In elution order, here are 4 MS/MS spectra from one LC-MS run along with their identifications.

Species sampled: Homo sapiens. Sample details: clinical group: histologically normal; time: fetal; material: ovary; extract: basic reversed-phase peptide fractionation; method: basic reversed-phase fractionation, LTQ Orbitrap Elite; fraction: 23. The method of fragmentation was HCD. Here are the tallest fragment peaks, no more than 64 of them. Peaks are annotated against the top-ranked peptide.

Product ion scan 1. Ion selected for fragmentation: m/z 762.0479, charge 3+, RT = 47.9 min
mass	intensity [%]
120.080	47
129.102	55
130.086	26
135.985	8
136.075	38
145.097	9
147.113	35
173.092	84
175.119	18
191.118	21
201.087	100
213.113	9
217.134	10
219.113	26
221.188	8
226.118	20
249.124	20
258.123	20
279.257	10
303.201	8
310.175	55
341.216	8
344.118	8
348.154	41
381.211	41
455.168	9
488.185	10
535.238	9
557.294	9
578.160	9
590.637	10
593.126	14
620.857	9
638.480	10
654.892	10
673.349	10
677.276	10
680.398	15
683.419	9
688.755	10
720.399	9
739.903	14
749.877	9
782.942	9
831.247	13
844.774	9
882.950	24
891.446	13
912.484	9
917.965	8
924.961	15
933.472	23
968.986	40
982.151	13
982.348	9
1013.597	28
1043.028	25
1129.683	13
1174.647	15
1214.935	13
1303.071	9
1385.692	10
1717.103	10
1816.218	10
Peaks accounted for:
147.113 → y1 +K
310.175 → y2 +Y
381.211 → y3 +A
680.398 → y6 +SLV
739.903 → y13++
882.950 → y16++ +GND
933.472 → y17++ +T
968.986 → y18++ +A
201.087 → b2 +AE
348.154 → b3 +F
129.102 → y1-H2O
130.086 → y1-NH3
924.961 → y17-NH3++
173.092 → a2
191.118 → internal FA-CO
219.113 → internal FA
120.080 → immonium F
136.075 → immonium Y
Suggested sequence: AEFATGNDRKEAAENSLVAYK
Certainty: very likely
Modified residues: none

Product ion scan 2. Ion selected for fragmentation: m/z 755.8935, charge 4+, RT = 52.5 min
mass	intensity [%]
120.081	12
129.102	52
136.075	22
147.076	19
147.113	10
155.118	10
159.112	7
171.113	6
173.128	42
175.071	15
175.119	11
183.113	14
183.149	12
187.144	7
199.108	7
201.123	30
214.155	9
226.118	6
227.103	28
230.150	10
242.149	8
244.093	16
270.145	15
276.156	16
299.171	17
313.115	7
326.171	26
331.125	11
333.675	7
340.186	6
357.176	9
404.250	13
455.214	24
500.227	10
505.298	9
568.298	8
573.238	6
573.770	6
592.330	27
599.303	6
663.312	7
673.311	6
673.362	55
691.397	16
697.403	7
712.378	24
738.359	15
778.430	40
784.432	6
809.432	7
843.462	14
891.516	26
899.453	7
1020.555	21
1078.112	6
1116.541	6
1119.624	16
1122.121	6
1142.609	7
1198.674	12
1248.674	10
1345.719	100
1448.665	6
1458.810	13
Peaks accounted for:
276.156 → y2 +KE
404.250 → y3 +K
505.298 → y4 +T
592.330 → y5 +S
691.397 → y6 +V
778.430 → y7 +S
891.516 → y8 +L
1020.555 → y9 +E
1119.624 → y10 +V
1248.674 → y11 +E
1345.719 → y12 +P
673.362 → y12++
1458.810 → y13 +L
1078.112 → y20++
201.123 → b2 +LS
183.113 → b2-H2O
270.145 → b3-H2O
357.176 → b4-H2O
173.128 → a2
147.076 → internal SS-CO
171.113 → internal GI
175.071 → internal SS
199.108 → internal PE-CO
214.155 → internal IQ-CO
227.103 → internal PE
230.150 → internal TK
242.149 → internal IQ
299.171 → internal GIQ
326.171 → internal PEV
340.186 → internal LPE
455.214 → internal PEVE
568.298 → internal PEVEL
Suggested sequence: LSSSSSNDSGNKVGIQLPEVELSVSTKKE isolated at M+1
Certainty: very likely
Modified residues: none

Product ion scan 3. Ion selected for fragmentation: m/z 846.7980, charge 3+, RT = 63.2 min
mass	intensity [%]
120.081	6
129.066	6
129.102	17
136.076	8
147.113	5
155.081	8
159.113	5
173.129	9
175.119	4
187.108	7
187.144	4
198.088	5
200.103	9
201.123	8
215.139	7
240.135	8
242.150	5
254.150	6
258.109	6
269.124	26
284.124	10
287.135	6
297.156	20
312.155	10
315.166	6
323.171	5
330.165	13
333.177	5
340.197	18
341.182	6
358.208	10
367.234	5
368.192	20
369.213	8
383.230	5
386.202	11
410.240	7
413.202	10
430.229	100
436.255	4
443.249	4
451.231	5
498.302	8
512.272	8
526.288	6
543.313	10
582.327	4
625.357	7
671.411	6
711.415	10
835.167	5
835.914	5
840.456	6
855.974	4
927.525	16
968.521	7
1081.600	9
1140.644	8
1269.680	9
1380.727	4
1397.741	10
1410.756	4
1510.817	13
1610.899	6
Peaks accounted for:
147.113 → y1 +K
333.177 → y3 +GE
430.229 → y4 +P
543.313 → y5 +I
671.411 → y6 +K
927.525 → y9 +GAQ
1140.644 → y11 +NV
1397.741 → y13 +QE
1510.817 → y14 +I
855.974 → y16++ +TV
129.066 → b2 +AG
200.103 → b3 +A
287.135 → b4 +S
386.202 → b5 +V
129.102 → y1-H2O
315.166 → y3-H2O
413.202 → y4-NH3
526.288 → y5-NH3
269.124 → b4-H2O
368.192 → b5-H2O
582.327 → b7-H2O
1380.727 → b14-H2O
358.208 → a5
155.081 → internal PG
159.113 → internal SV-CO
173.129 → internal TV-CO
187.108 → internal SV
187.144 → internal IT-CO
201.123 → internal TV
215.139 → internal IT
242.150 → internal IQ
258.109 → internal QE
284.124 → internal PGE
312.155 → internal TVE-H2O
330.165 → internal TVE
443.249 → internal ITVE
Suggested sequence: AGASVITVETVIQENVGAQKIPGEK
Certainty: near certain
Modified residues: none

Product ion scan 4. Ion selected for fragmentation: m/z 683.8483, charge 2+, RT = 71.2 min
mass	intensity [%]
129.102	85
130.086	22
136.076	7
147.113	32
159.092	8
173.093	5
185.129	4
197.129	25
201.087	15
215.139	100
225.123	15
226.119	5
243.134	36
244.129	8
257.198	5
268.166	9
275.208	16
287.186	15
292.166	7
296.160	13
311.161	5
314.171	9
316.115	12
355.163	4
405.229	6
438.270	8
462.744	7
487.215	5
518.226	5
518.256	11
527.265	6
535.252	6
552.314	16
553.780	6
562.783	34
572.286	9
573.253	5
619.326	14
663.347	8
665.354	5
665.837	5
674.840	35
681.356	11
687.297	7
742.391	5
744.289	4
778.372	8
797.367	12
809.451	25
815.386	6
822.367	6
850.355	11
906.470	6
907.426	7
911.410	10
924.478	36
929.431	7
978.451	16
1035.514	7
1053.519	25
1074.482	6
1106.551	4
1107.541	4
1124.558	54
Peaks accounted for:
147.113 → y1 +K
275.208 → y2 +K
438.270 → y3 +Y
552.314 → y4 +N
681.356 → y5 +E
809.451 → y6 +K
405.229 → y6++
924.478 → y7 +D
462.744 → y7++
1053.519 → y8 +E
527.265 → y8++
1124.558 → y9 +A
562.783 → y9++
619.326 → y10++ +L
243.134 → b2 +EL
314.171 → b3 +A
815.386 → b7
129.102 → y1-H2O
130.086 → y1-NH3
257.198 → y2-H2O
663.347 → y5-H2O
906.470 → y7-H2O
1035.514 → y8-H2O
518.256 → y8-H2O++
1106.551 → y9-H2O
1107.541 → y9-NH3
553.780 → y9-H2O++
225.123 → b2-H2O
296.160 → b3-H2O
797.367 → b7-H2O
911.410 → b8-H2O
1074.482 → b9-H2O
215.139 → a2
674.840 → precursor-H2O++
173.093 → internal AE-CO
185.129 → internal LA
201.087 → internal AE
244.129 → internal DK
292.166 → internal YK
316.115 → internal AED
487.215 → internal DKEN
535.252 → internal KENY
136.076 → immonium Y
Suggested sequence: ELAEDKENYKK
Certainty: near certain
Modified residues: none